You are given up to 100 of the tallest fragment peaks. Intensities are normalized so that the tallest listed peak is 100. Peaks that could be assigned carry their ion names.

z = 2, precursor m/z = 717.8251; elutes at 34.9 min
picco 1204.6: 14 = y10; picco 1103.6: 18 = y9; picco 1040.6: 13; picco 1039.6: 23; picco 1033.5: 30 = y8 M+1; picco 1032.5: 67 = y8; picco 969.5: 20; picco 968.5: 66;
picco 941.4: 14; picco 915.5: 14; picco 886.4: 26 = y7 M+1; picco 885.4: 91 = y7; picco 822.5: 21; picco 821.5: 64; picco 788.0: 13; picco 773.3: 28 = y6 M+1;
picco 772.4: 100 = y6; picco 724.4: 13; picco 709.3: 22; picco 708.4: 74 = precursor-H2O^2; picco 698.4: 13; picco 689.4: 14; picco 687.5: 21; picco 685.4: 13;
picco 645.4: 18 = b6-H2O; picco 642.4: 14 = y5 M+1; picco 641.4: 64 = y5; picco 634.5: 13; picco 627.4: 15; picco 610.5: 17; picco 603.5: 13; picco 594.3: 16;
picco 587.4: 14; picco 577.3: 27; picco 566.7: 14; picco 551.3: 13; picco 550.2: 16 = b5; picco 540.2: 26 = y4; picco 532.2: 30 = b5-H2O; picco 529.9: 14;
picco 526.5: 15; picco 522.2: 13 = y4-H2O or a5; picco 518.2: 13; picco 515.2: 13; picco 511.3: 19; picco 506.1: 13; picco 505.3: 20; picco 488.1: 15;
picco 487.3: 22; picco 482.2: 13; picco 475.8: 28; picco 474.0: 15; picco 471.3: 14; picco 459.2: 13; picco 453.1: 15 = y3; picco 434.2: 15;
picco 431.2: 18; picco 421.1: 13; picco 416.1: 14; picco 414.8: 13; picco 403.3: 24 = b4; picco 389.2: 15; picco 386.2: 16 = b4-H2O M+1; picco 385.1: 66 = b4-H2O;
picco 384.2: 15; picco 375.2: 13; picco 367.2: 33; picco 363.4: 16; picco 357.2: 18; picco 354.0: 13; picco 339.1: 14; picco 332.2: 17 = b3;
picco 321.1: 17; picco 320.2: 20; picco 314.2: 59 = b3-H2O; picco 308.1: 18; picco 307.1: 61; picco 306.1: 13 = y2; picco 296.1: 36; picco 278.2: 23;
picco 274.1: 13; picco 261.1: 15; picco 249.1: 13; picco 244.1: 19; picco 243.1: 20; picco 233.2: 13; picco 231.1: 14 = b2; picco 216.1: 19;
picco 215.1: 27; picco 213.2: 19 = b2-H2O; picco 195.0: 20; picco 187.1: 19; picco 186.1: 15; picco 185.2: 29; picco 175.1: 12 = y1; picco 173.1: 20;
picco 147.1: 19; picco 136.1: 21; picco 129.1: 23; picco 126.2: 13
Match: ETTAFLMTSM[Oxidation]MR
Posterior probability: 0.85
Runners-up: ETTAFLMTSMM[Oxidation]R, probability 0.15
The site of the modification is ambiguous.
Mods: oxidation on M10 | Matched intensity: 39% | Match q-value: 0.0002 | Organism: Ruminiclostridium cellulolyticum | Order taken from the database: E1-T2

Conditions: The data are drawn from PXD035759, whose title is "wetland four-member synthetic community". Experimental condition: organism: Ruminiclostridium cellulolyticum + Desulfovibrio vulgaris + Methanospirillum hungatei + Methanosaeta concilii; strain: H10 + Hildenborough + JF-1 + GP6; material: cells (quad-culture cell pellet); medium: modified VM medium with 10 g/L cellulose. Digestion was done with trypsin. The instrument in this experiment was LTQ Orbitrap Elite; ions were fragmented by HCD. Fragment m/z values are accurate only to about 0.5.